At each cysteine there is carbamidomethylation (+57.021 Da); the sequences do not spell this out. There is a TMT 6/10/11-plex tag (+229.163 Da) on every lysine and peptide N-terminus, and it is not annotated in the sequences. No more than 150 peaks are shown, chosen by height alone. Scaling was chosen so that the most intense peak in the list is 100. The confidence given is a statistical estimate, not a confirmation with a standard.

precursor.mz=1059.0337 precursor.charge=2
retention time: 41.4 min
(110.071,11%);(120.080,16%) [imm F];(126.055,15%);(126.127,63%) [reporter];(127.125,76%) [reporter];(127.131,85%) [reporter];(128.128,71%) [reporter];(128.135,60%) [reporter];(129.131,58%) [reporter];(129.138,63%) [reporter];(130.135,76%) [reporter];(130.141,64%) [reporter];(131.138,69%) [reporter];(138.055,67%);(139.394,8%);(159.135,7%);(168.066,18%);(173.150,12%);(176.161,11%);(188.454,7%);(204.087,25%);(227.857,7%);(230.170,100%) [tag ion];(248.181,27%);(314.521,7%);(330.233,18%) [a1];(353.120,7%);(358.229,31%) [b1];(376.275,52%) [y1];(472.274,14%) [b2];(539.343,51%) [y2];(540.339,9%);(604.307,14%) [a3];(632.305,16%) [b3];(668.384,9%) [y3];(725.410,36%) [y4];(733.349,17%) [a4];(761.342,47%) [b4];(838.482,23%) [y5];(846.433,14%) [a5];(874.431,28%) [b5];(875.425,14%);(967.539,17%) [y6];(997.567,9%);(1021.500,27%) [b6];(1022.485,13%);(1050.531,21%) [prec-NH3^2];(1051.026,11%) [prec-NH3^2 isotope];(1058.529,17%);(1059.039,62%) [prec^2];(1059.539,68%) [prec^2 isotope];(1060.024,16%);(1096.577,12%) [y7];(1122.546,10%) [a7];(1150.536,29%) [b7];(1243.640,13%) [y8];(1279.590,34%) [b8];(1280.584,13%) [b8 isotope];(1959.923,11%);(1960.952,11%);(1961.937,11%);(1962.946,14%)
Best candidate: QNCELFEQ[Deamidated]LGEYK
Est. probability: 99%
Also possible: none found
PTMs: deamidation on Q8
Elemental formula: C88[13C]8H147N19[15N]2O30S
Monoisotopic mass: 2116.0553 Da
Bonds covered: 12 of 12
Species: Homo sapiens
Neutral mass: 2116.053 Da
Order not shown by the fragments: none

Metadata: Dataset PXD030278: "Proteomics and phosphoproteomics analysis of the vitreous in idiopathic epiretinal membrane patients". The sample was obtained from Homo sapiens. Sample conditions: material: vitreous humor. The protein sample was treated with trypsin for digestion. Tandem mass spectra were obtained on Orbitrap Exploris 480 by means of HCD fragmentation.